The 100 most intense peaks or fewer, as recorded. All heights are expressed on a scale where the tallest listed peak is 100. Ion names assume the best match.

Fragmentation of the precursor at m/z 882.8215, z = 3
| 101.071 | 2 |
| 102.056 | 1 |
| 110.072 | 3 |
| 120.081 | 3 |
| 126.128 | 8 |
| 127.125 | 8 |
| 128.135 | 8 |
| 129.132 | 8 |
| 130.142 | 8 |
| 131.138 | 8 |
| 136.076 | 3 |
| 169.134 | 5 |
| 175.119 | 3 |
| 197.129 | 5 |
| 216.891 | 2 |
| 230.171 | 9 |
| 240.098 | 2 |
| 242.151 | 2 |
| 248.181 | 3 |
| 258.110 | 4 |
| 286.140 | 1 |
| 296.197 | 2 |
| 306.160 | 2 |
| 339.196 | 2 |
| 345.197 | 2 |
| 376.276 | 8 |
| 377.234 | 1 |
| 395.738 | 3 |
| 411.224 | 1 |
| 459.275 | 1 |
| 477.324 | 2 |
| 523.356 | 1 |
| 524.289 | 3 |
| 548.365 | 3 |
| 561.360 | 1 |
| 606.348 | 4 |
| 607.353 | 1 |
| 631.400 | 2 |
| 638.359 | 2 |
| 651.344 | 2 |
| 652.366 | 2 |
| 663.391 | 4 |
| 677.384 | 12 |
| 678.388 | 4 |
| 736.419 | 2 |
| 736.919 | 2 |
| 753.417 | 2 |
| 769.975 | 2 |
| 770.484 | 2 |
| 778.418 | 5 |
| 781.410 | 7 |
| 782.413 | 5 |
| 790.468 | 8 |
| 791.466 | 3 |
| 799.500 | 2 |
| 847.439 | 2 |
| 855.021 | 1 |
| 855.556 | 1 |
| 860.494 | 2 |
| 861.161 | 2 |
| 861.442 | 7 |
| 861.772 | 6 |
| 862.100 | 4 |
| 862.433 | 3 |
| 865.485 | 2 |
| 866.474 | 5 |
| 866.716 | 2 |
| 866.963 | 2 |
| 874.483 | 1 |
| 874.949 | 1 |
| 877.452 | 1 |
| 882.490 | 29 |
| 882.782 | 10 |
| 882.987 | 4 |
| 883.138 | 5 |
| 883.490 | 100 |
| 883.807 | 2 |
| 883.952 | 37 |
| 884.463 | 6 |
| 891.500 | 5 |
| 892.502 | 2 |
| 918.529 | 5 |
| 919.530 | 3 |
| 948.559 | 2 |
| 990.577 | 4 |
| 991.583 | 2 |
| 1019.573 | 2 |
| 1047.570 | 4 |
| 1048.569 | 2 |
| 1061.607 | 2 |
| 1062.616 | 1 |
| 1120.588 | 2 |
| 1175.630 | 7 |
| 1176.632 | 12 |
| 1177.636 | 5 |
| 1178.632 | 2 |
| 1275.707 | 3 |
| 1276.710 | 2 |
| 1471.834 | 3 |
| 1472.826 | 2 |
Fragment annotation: y1 at 376.276, y2 at 477.324, y3 at 548.365, y4 at 663.391, y5 at 778.418, y6 at 891.500, y7 at 990.577, y8 at 1061.607, y9 at 1176.632, y10 at 1275.707, y10(2+) at 638.359, y12 at 1471.834, y12(2+) at 736.419, b3 at 459.275, b4 at 606.348, b5 at 677.384, b6 at 790.468, b7 at 918.529, b8 at 1047.570, b9 at 1175.630, y6-17 at 874.483, a8 at 1019.573, int PV-28 at 169.134, int PV at 197.129, int QE-18 at 240.098, int LQ at 242.151, int QE at 258.110, int VN[+0.9840]A at 286.140, int PVV at 296.197, int PVVN[+0.9840] at 411.224, Imm-Q at 101.071, Imm-E at 102.056, Imm-F at 120.081, tag ion at 230.171, reporter at 126.128, reporter at 127.125, reporter at 128.135, reporter at 129.132, reporter at 130.142, reporter at 131.138, b4 isotope at 607.353, b5 isotope at 678.388, y12(2+) isotope at 736.919, b6 isotope at 791.466, y6 isotope at 892.502, b7 isotope at 919.530, y7 isotope at 991.583, b8 isotope at 1048.569, y8 isotope at 1062.616, y9 isotope at 1177.636, y9 2nd isotope at 1178.632, y10 isotope at 1276.710, y12 isotope at 1472.826
Assignment: [+229.1629]-ASAFALQEQPVVN[+0.9840]AVIDDATK[+229.1629]
Estimated confidence: 99%
Modifications: a TMT 6/10/11-plex tag on the N-terminus, deamidation on N13 and a TMT 6/10/11-plex tag on K21
Monoisotopic mass: 2645.4318 Da
Cleavages seen: 17 of 20
Organism: Rattus norvegicus
Measured neutral mass: 2645.443 Da

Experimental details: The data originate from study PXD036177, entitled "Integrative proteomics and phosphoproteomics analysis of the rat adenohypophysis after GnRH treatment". Organism(s): Rattus norvegicus. The study asks how gonadotropin-releasing hormone (GnRH) stimulation changes protein abundance and protein phosphorylation in the rat adenohypophysis, in relation to FSH synthesis and secretion. Male rats received a GnRH analog (gonadorelin) or served as negative controls, three pooled replicates per group. Samples were TMT-labelled, combined, fractionated by high-pH HPLC and analysed for the proteome and an IMAC-enriched phosphoproteome. Recorded for this sample: material: adenohypophysis; multiplexed conditions: negative control and GnRH (gonadorelin) treated. Proteins were subjected to digestion with trypsin. These are HCD spectra acquired on Q Exactive HF.